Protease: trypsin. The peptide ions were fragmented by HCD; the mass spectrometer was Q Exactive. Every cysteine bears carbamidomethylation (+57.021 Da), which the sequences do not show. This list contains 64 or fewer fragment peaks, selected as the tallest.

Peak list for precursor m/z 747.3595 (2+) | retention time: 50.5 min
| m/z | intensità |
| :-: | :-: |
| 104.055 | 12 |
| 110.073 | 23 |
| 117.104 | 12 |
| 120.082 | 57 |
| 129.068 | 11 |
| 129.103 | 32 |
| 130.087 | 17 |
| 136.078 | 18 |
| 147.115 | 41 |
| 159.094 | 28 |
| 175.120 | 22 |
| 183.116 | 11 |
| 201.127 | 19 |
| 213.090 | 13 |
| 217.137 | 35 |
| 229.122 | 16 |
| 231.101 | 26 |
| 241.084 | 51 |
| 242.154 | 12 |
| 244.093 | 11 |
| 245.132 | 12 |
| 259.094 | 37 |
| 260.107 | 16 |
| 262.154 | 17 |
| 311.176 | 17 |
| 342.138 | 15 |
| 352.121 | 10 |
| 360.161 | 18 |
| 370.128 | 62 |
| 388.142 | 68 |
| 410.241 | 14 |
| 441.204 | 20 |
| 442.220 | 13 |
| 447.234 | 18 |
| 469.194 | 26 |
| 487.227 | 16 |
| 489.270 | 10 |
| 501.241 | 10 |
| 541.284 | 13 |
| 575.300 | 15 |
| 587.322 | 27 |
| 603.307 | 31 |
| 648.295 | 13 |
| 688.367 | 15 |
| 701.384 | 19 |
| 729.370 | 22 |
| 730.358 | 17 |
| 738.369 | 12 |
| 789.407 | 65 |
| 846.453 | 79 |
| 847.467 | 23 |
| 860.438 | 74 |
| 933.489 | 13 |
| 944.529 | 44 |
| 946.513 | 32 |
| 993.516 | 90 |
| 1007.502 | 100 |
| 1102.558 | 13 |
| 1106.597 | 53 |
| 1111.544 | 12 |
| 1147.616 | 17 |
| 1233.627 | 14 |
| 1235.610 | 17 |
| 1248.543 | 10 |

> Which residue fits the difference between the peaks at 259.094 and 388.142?
A gap of 129.048 fits glutamate (E), residue mass 129.043.

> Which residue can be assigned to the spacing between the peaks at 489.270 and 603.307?
The spacing of 114.037 matches asparagine (N), whose residue mass is 114.043.

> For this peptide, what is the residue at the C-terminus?
Lysine (K)

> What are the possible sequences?
1) EEEVFAWNNEVK [99%]

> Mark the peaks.
- y1, 147.115
- y4, 489.270
- y5, 603.307
- y6, 789.407
- y7, 860.438
- y8, 1007.502
- y10, 1235.610
- b2, 259.094
- b3, 388.142
- b10, 1248.543
- y1-H2O, 129.103
- y1-NH3, 130.087
- b2-H2O, 241.084
- b3-H2O, 370.128
- b4-H2O, 469.194
- a2, 231.101
- immonium F, 120.082
- immonium W, 159.094

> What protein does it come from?
Alpha-aminoadipic semialdehyde dehydrogenase (ALDH7A1, P49419), residues 441 to 452.

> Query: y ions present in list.
y1, y4, y5, y6, y7, y8 and y10.